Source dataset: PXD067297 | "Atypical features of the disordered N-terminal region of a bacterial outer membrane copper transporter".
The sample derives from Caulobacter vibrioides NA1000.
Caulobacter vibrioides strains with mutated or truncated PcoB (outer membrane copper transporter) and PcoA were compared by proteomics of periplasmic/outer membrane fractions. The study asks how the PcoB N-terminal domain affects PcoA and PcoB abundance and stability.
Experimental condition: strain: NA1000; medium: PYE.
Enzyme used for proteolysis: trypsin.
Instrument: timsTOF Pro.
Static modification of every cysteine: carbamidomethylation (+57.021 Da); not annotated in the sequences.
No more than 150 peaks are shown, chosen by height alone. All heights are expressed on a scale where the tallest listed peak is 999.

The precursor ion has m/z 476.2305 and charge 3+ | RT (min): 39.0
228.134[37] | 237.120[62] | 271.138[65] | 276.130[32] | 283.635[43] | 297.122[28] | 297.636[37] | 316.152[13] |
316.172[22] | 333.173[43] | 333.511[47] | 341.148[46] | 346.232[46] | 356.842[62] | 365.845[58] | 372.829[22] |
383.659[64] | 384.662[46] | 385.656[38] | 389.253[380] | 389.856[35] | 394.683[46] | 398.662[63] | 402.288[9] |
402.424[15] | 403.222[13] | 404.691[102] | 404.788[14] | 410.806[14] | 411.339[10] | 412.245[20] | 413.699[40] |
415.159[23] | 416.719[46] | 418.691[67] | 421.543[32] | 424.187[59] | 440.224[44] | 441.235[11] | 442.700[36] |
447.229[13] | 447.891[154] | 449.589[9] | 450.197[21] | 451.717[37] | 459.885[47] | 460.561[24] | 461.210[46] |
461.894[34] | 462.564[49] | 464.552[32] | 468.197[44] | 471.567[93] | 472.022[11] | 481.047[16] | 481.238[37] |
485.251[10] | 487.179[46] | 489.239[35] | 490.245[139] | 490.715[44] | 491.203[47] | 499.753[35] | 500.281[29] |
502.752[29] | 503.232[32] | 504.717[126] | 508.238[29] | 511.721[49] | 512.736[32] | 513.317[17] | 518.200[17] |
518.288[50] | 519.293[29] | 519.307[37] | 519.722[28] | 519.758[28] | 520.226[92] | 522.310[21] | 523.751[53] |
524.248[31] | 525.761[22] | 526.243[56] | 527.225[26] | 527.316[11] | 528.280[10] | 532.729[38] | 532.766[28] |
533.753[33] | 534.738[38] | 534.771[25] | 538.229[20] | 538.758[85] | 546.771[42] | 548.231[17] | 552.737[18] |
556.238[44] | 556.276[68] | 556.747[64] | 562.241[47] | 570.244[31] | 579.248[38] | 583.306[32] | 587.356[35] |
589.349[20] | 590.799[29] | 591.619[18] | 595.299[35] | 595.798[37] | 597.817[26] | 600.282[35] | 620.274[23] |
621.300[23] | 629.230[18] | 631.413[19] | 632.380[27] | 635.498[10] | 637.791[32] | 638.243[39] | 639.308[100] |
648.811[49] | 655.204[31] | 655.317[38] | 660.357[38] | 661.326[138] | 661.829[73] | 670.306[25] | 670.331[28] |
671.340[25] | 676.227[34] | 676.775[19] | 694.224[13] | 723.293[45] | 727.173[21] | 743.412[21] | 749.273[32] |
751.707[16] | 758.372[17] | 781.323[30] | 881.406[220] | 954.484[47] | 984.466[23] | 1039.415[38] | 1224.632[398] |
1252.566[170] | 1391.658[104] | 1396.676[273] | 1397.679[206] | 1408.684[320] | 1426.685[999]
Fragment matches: 389.253 y3+ +TIR, 556.238 y4+ +E[+37.9469], 556.276 y9++, 1224.632 y10+ +L, 670.331 y11++ +D, 316.152 b3+ +SDL, 758.372 b7+, 1252.566 b11+, 538.229 y4-H2O+, 490.245 y8-H2O++, 661.326 y11-H2O++, 526.243 b5-NH3+, 1426.685 p+, 661.829 y11-H2O++ isotope
Potential peptides:
1. SDLNLSQIETIR with a calcium ion in place of two protons (+37.947 Da); the site is not settled, 0.85
2. anything else, 0.15
Measured neutral mass: 1425.670 Da